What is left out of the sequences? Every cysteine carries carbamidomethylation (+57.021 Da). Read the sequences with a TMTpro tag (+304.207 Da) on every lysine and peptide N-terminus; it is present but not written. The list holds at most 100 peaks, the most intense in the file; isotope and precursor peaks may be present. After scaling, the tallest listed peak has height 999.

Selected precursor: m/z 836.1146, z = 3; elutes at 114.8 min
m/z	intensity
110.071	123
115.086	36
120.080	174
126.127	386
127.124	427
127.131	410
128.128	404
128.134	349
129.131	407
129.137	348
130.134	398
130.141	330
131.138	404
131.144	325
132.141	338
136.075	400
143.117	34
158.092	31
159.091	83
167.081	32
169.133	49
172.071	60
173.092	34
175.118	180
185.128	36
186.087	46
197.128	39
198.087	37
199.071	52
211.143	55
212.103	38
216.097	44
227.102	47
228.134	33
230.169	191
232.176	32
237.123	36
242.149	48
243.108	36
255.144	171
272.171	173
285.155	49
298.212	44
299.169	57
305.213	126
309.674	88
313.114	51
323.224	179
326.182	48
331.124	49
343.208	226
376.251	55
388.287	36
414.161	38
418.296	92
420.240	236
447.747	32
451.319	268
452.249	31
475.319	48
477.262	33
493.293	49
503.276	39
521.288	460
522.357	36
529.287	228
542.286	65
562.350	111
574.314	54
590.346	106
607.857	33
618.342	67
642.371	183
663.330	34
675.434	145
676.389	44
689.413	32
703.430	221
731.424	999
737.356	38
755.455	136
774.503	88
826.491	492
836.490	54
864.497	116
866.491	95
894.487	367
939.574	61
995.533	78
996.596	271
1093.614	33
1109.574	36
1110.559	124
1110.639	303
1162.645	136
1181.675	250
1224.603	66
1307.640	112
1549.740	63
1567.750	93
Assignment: DTPLYTDNTANGIALLWAPR (confidence 99%)
Monoisotopic mass: 2505.3188 Da; Precursor mass error: +1.3 ppm; Matched intensity: 80%; Cleavages seen: 19 of 19; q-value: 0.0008; From protein: Pre-mRNA-processing-splicing factor 8 (Prpf8, Q99PV0); Residues: 390-409; Organism: Mus musculus; Precursor neutral mass: 2505.322 Da; Residues the ladder does not order: none
Peak annotations:
- y1, 175.12
- y2, 272.17
- y3, 343.21
- y4, 529.29
- y5, 642.37
- y6, 755.46
- y7, 826.49
- y8, 939.57
- y9, 996.60
- y10, 1110.64
- y11, 1181.68
- b1, 420.24
- b2, 521.29
- b3, 618.34
- b4, 731.42
- b5, 894.49
- b6, 995.53
- b7, 1110.56
- b8, 1224.60
- b12, 1567.75
- y1-NH3, 158.09
- y2-NH3, 255.14
- y3-NH3, 326.18
- y10-NH3, 1093.61
- b2-H2O, 503.28
- b9-H2O, 1307.64
- b12-H2O, 1549.74
- a2, 493.29
- a3, 590.35
- a4, 703.43
- a5, 866.49
- int(NG), 172.07
- int(TA), 173.09
- int(IA), 185.13
- int(AN), 186.09
- int(NT-H2O), 198.09
- int(PL), 211.14
- int(NT), 216.10
- int(GIA), 242.15
- int(ANG), 243.11
- int(NGI), 285.16
- int(IAL), 298.21
- int(TDN-H2O), 313.11
- int(TDN), 331.12
- immonium Y, 136.08
- immonium W, 159.09
- whole tag, 305.21
- tag reporter, 126.13
- tag reporter, 127.12
- tag reporter, 127.13
- tag reporter, 128.13
- tag reporter, 128.13
- tag reporter, 129.13
- tag reporter, 129.14
- tag reporter, 130.13
- tag reporter, 130.14
- tag reporter, 131.14
- tag reporter, 131.14
- tag reporter, 132.14

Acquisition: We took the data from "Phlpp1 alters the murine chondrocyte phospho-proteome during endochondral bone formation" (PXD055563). Taxonomy: Mus musculus. The sample: material: chondrocytes; extract: total protein (unenriched); fraction: 09. For digestion, trypsin was used. MS/MS acquired on Orbitrap Fusion Lumos.